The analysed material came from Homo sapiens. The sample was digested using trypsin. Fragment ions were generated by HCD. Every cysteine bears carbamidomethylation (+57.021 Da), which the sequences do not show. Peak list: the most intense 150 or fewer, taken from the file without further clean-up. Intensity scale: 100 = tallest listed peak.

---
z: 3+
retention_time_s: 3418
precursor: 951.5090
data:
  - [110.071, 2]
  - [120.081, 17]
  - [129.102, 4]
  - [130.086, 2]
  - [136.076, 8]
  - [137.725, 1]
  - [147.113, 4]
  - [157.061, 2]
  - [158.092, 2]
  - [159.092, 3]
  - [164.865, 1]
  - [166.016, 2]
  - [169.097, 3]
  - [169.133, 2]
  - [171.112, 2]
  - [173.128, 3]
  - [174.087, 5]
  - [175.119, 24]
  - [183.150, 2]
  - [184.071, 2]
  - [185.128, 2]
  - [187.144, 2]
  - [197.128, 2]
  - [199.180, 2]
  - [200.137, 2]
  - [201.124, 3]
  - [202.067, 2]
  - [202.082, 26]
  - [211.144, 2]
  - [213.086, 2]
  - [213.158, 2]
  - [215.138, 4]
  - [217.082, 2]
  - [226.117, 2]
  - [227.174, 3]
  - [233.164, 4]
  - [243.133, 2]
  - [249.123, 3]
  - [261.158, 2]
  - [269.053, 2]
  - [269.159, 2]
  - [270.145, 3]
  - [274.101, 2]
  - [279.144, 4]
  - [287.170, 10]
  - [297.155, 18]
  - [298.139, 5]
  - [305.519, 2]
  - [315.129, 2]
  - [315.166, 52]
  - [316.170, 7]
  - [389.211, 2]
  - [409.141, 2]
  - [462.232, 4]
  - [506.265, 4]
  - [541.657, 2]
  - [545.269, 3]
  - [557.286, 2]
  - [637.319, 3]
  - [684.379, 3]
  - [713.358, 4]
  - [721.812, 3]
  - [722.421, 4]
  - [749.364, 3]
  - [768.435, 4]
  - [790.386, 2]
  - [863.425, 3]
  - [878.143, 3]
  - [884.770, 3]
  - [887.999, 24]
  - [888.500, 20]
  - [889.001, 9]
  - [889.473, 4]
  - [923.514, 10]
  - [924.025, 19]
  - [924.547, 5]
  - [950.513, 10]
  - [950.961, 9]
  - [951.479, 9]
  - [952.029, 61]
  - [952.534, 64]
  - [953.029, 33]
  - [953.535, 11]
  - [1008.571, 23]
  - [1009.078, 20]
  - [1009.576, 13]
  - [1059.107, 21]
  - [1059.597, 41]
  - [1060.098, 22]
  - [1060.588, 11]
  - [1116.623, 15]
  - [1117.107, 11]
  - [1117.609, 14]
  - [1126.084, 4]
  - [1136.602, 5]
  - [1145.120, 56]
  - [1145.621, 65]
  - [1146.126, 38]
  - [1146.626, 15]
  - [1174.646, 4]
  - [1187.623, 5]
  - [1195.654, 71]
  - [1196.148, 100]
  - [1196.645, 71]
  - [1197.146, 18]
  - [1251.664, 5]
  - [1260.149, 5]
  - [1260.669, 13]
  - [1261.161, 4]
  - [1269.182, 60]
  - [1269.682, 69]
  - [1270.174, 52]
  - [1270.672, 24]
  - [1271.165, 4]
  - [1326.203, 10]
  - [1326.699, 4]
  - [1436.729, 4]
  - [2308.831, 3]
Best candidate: NSLFTGDTLGAGQFSFQRPLLVLVDR selected as M+1 (probable)
Chemical formula: C129H203N35O38
Bonds covered: 12 of 25
Protein match: Sec1 family domain-containing protein 1 (SCFD1, Q8WVM8)
Species: Homo sapiens
Neutral mass: 2851.505 Da (M+1 peak)
Residues whose order the peaks leave open: N1-S2, L9-G10, G12-L21, V22-L23, V24-D25
Fragment ions:
m/z 175.119: y1
m/z 389.211: y3
m/z 887.999: y15^2
m/z 923.514: y16^2
m/z 1008.571: y18^2
m/z 1059.107: y19^2
m/z 1116.623: y20^2
m/z 1145.120: y21^2
m/z 1195.654: y22^2
m/z 1269.182: y23^2
m/z 202.082: b2
m/z 315.166: b3
m/z 462.232: b4
m/z 1126.084: b21^2
m/z 158.092: y1-NH3
m/z 1136.602: y21-NH3^2
m/z 1260.149: y23-H2O^2
m/z 1260.669: y23-NH3^2
m/z 184.071: b2-H2O
m/z 297.155: b3-H2O
m/z 298.139: b3-NH3
m/z 545.269: b5-H2O
m/z 174.087: a2
m/z 287.170: a3
m/z 171.112: int LG
m/z 173.128: int SL-CO
m/z 183.150: int PL-CO
m/z 187.144: int TL-CO
m/z 197.128: int TL-H2O
m/z 199.180: int LL-CO
m/z 201.124: int SL
m/z 211.144: int PL
m/z 213.158: int LV
m/z 215.138: int TL
m/z 217.082: int DT
m/z 227.174: int LL
m/z 233.164: int LF-CO
m/z 249.123: int FT
m/z 261.158: int LF
m/z 274.101: int TGD
m/z 120.081: F immonium
m/z 316.170: b3 M+1
m/z 888.500: y15^2 M+1
m/z 889.001: y15^2 M+2
m/z 1009.078: y18^2 M+1
m/z 1009.576: y18^2 M+2
m/z 1145.621: y21^2 M+1
m/z 1146.126: y21^2 M+2
m/z 1146.626: y21^2 M+3
m/z 1196.148: y22^2 M+1
m/z 1196.645: y22^2 M+2
m/z 1197.146: y22^2 M+3
m/z 1261.161: y23-NH3^2 M+1
m/z 1269.682: y23^2 M+1
m/z 1270.174: y23^2 M+2
m/z 1270.672: y23^2 M+3